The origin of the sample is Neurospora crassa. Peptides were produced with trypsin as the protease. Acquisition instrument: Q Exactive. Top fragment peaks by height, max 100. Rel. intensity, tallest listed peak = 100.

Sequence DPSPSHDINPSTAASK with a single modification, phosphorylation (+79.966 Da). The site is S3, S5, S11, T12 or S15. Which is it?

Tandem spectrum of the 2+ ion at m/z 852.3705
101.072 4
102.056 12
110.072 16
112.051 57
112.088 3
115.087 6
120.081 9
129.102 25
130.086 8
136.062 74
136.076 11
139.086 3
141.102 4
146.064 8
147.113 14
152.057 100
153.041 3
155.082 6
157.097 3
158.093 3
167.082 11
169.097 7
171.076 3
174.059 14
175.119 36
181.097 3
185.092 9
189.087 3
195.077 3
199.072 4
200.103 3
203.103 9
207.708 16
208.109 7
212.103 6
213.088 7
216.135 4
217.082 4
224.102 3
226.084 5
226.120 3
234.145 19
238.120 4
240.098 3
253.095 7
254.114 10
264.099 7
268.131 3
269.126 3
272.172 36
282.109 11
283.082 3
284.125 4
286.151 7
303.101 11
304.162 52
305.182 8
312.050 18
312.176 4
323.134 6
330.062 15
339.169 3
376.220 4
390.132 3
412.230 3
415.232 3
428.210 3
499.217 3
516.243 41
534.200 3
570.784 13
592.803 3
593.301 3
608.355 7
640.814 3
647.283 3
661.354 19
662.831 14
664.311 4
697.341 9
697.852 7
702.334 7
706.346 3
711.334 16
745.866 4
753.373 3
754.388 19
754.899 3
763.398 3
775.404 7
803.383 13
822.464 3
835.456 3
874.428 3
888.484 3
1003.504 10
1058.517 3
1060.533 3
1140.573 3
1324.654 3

Checked against y13++ at 662.831 and y13+ at 1324.654: S3 fits, no fit for S5. y11++ at 570.784, y7+ at 661.354 and y13++ at 662.831 can be explained by S3 but not by S11. Modification at S3 explains y11++ at 570.784, y7+ at 661.354 and y13++ at 662.831; modification at T12 does not. S3 is the modified position, so the peptide reads DPS[Phospho]PSHDINPSTAASK.

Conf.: 0.99
Ions assigned: Imm-H at 110.072, y1-H2O+ at 129.102, y1-NH3+ at 130.086, y1+ at 147.113, a2+ at 185.092, b2-H2O+ at 195.077, b2+ at 213.088, y2-H2O+ at 216.135, y2+ at 234.145, b3-H3PO4+ at 282.109, y3+ at 305.182, y4+ at 376.220, y11++ at 570.784, y7+ at 661.354, y13++ at 662.831, y14-H3PO4++ at 697.341, y15-H3PO4++ at 745.866, y8+ at 775.404, precursor-H3PO4++ at 803.383, y9+ at 888.484, y10+ at 1003.504, y11+ at 1140.573, y13+ at 1324.654